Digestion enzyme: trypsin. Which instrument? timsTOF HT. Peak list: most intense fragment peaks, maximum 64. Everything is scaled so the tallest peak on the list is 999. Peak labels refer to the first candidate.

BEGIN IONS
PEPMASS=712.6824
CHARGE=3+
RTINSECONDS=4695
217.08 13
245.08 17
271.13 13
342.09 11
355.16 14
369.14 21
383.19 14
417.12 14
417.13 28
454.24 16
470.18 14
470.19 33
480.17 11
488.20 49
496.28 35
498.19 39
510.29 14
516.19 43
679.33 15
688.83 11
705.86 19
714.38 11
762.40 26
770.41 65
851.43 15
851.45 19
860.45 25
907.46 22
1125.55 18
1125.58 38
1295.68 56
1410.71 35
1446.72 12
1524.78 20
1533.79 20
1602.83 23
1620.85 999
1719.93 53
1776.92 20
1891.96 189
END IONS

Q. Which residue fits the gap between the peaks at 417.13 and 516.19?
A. It works out to 99.06, which fits valine (V) (residue mass 99.07).

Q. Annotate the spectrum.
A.
| m/z | ion |
|---|---|
| 510.29 | y4+ |
| 770.41 | y6+ +PY |
| 907.46 | y7+ +H |
| 454.24 | y7++ |
| 1125.58 | y9+ +AF |
| 1295.68 | y11+ +GI |
| 1410.71 | y12+ +D |
| 705.86 | y12++ |
| 762.40 | y13++ +L |
| 1620.85 | y14+ +P |
| 1719.93 | y15+ +V |
| 860.45 | y15++ |
| 1776.92 | y16+ +G |
| 1891.96 | y17+ +N(deam) |
| 245.08 | b2+ +DE |
| 417.13 | b4+ +N(deam)G |
| 516.19 | b5+ +V |
| 1602.83 | y14-H2O+ |
| 851.45 | y15-H2O++ |
| 342.09 | b3-H2O+ |
| 498.19 | b5-H2O+ |
| 217.08 | a2+ |
| 488.20 | a5+ |
| 496.28 | internal PLDGI |

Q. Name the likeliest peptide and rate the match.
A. DEN(deam)GVPLDGIAFHPYYTVK
Confidence: 0.98

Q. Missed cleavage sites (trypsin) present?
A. Missed cleavages: none.